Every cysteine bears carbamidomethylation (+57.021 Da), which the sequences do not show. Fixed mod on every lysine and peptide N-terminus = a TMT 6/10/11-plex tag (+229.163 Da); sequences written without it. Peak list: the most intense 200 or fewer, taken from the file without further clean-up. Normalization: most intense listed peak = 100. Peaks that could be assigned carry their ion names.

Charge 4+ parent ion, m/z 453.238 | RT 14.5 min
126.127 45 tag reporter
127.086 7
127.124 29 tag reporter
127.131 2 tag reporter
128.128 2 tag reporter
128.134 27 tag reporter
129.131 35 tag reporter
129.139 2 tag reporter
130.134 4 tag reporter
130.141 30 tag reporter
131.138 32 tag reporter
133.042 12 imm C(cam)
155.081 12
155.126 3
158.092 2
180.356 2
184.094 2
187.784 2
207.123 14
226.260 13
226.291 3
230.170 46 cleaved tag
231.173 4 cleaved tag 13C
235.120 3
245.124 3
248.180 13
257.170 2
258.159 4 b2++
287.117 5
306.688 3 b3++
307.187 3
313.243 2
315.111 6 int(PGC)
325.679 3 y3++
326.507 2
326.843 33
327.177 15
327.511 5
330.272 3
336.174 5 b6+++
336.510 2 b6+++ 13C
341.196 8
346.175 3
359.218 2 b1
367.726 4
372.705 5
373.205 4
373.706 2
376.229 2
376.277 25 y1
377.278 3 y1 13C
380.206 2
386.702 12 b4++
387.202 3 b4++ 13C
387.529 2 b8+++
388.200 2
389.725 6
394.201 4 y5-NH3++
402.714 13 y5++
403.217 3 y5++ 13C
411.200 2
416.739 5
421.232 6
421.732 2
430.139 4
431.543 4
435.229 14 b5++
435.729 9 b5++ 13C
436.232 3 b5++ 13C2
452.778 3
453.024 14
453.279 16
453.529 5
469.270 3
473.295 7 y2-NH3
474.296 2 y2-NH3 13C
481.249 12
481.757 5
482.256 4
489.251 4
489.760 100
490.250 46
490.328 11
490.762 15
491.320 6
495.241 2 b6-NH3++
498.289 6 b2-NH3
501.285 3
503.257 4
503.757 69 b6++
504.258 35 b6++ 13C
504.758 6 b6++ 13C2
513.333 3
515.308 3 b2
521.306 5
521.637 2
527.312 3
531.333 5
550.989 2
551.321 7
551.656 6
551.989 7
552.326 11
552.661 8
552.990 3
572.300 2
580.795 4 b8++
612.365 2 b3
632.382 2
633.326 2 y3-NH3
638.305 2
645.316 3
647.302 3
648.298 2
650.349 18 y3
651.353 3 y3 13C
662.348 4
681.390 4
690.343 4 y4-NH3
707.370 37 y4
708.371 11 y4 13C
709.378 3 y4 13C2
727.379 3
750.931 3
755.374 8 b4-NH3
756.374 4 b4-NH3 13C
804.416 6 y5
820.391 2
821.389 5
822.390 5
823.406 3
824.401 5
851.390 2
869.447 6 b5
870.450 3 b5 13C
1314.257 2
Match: ERPCPHPGCNK
ID confidence: 0.99
Formula: C70[13C]8H126N22[15N]2O21S2
Theoretical neutral mass: 1808.9180 Da
Matched intensity: 52%
Bonds covered: 9 of 10
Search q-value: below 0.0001
From protein: Zinc finger protein 276 (ZNF276, Q8N554)
Protein positions: 464-474
Observed mass: 1808.923 Da

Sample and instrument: This one is from Homo sapiens. Experimental condition: strain: SaOS-2; material: osteosarcoma cells; tmt mix: MST4 overexpression and empty vector control, three replicates each. Digestion was done with trypsin. The mass spectrometer used was Orbitrap Fusion, with HCD as the fragmentation method.